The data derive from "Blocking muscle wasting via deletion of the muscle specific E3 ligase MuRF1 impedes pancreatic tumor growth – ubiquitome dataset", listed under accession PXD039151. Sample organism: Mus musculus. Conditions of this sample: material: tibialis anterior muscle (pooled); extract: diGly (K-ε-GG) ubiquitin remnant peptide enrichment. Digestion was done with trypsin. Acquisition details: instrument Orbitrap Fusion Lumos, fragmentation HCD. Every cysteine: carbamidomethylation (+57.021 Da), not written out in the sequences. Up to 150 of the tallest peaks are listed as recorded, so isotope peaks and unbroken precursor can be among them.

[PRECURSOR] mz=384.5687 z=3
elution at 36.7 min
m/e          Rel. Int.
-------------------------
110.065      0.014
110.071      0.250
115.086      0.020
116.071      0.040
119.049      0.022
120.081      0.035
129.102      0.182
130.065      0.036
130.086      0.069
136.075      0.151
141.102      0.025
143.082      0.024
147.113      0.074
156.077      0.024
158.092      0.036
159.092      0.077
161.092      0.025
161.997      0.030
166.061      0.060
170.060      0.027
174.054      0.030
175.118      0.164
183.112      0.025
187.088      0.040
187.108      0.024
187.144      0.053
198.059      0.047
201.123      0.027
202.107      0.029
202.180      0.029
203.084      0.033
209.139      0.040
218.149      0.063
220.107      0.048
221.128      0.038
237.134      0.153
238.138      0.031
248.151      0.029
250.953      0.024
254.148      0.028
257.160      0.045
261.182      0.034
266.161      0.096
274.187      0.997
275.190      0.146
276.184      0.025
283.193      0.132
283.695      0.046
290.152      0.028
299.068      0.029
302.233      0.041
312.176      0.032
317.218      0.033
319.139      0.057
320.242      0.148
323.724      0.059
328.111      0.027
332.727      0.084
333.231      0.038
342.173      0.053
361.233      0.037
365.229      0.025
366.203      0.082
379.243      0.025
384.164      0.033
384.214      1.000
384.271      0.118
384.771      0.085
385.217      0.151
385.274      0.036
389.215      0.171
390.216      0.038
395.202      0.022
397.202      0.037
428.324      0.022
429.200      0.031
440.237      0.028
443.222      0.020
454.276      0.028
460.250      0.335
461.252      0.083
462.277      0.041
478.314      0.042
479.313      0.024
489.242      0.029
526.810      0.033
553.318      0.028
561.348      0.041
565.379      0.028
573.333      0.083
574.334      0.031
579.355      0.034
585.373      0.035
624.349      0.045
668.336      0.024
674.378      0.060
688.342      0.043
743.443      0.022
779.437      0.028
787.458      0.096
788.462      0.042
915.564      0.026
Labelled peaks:
- 175.118: y1
- 274.187: y2
- 389.215: y3
- 460.250: y4
- 573.333: y5
- 674.378: y6
- 787.458: y7
- 915.564: y8
- 526.810: y9(2+)
- 237.134: b2
- 365.229: b3
- 478.314: b4
- 579.355: b5
- 158.092: y1-17
- 257.160: y2-17
- 443.222: y4-17
- 110.065: b2-18(2+)
- 561.348: b5-18
- 209.139: a2
- 266.161: internal-HK
- 379.243: internal-HKL
- 110.071: imm H
- 238.138: b2 M+1
- 275.190: y2 M+1
- 390.216: y3 M+1
- 461.252: y4 M+1
- 574.334: y5 M+1
- 788.462: y7 M+1
Candidate peptides: {"VHKLTIADVR": "99%"}
Mods: none
Molecular formula: C51H90N16O14
Precursor error: +1.8 ppm
Intensity explained: 42%
Backbone bonds with an ion: 9 of 9
Source protein: Titin (Ttn, A2ASS6)
Position in protein: 9686-9695
Precursor neutral mass: 1150.684 Da